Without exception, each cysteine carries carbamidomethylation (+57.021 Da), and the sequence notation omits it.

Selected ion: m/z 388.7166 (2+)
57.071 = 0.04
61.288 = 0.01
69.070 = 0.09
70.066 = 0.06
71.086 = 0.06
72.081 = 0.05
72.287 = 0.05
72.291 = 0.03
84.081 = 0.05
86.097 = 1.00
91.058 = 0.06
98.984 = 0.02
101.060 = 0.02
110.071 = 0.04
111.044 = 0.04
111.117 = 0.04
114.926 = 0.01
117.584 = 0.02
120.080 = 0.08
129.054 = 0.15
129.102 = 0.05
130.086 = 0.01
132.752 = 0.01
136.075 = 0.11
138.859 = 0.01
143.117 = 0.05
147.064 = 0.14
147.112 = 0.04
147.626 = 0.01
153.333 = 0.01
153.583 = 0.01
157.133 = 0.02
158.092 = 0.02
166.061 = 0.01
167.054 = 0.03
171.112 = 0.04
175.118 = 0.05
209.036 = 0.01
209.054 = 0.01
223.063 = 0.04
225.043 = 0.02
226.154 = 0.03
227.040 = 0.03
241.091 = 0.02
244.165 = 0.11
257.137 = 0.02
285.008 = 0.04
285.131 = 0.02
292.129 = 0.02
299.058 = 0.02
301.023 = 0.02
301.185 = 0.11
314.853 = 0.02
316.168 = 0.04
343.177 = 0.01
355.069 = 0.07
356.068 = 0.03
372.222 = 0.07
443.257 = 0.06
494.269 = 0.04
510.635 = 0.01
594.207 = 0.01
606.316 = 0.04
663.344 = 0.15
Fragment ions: 147.11 -> y1 +K, 244.17 -> y2 +P, 301.19 -> y3 +G, 372.22 -> y4 +A, 443.26 -> y5 +A, 606.32 -> y6 +Y, 663.34 -> y7 +G, 171.11 -> b2 +IG, 129.10 -> y1-H2O, 130.09 -> y1-NH3, 226.15 -> y2-H2O, 316.17 -> b3-H2O, 143.12 -> a2, 292.13 -> internal GYA, 70.07 -> imm(P), 84.08 -> imm(K-NH3), 86.10 -> imm(L/I), 136.08 -> imm(Y)
Sequence: IGYAAGPK [near certain]
Elemental formula: C36H57N9O10
Backbone bonds with an ion: 7 of 7
Protein match: Aminotransferase (aspC, A0A0K2GBZ8)
Protein's organism: Nitrospira moscoviensis
Precursor neutral mass: 775.419 Da

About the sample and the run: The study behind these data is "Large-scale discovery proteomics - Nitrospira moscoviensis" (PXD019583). The sample is from Nitrospira moscoviensis. Experimental condition: run type: fraction series; strain: M-1; genome: NZ_CP011801.1; material: cells; medium: NOB mineral salts medium with nitrite; setting: membrane bioreactor, steady state; extract: soluble protein fraction, high pH reversed-phase fractionated; fraction: high pH fraction 8. Protease used: trypsin. Measured on Q Exactive.